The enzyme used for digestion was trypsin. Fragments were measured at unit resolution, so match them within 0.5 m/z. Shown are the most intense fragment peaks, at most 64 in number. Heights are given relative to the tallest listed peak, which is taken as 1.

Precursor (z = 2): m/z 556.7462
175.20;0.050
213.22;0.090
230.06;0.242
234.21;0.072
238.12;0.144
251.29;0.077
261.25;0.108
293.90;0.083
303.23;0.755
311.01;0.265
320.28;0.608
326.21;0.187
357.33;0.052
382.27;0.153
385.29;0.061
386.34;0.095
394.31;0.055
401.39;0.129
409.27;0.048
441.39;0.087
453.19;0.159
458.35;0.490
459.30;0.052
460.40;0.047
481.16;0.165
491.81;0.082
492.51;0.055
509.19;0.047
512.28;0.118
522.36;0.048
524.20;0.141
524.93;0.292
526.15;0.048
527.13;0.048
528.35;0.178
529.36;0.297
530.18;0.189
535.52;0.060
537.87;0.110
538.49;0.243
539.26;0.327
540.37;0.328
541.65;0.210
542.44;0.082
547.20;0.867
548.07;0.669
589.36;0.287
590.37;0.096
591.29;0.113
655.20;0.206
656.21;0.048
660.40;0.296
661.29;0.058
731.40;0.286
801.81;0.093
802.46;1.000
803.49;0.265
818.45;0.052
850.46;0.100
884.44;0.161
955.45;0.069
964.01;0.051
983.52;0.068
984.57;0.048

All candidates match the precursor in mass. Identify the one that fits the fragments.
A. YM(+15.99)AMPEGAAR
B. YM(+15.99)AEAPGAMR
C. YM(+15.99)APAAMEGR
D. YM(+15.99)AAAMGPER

D. The b and y ion matches total 6 for A, 6 for B, 7 for C and 12 for D.

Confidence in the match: almost certain
Interpreted peaks: 802.46 y8 | 458.35 y4 | 660.40 y6 | 589.36 y5 | 731.40 y7 | 311.01 b2 | 803.49 y8 13C | 655.20 b6 | 453.19 b4 | 382.27 b3 | 524.20 b5 | 401.39 y3 | 590.37 y5 13C | 661.29 y6 13C | 459.30 y4 13C | 175.20 y1 | 656.21 b6 13C